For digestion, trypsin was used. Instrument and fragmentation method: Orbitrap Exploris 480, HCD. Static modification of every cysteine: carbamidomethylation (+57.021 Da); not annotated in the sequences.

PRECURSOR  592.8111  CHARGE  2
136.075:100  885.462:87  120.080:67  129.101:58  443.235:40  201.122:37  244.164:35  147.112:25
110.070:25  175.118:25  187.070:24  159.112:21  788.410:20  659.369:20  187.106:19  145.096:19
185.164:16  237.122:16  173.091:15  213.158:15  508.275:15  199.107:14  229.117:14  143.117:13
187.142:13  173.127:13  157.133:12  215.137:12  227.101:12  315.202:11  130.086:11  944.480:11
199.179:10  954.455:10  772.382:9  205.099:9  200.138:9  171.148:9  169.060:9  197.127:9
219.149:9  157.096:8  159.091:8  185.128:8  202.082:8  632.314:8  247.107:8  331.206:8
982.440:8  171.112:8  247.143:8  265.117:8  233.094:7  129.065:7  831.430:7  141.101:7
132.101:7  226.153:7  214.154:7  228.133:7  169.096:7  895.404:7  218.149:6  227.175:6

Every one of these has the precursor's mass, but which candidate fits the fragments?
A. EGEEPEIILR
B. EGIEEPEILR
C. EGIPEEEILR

Answer: C
Tally of matched b and y ions: 2 for A, 4 for B and 6 for C.

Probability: 0.99
Fragment assignments: 169.06 (b_2-H2O), 175.12 (y_1), 187.07 (b_2), 443.24 (y_7(2+)), 659.37 (y_5), 788.41 (y_6), 885.46 (y_7)